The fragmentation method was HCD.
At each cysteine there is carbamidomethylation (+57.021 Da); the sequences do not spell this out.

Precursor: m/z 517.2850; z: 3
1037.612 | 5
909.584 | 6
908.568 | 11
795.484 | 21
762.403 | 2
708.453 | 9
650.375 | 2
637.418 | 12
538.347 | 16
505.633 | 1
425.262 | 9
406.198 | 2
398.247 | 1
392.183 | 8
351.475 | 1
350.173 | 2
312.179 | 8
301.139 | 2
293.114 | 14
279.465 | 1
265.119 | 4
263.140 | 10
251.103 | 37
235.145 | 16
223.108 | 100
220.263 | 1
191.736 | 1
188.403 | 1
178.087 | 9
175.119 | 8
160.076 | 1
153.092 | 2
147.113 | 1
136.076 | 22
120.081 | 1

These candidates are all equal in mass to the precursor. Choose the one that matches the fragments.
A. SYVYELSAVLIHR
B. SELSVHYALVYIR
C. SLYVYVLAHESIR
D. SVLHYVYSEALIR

Option A. Matched b and y ions per candidate: 13 for A, 1 for B, 1 for C and 1 for D.

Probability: 99%
Fragment ions: 136.076 imm. Y, 175.119 y1, 223.108 a2, 235.145 internal-YV-CO, 251.103 b2, 263.140 internal-YV, 265.119 internal-YE-CO, 293.114 internal-YE, 312.179 y2, 350.173 b3, 392.183 internal-VYE, 398.247 y7 2+, 406.198 internal-YEL, 425.262 y3, 538.347 y4, 637.418 y5, 650.375 y11 2+, 708.453 y6, 795.484 y7, 908.568 y8, 1037.612 y9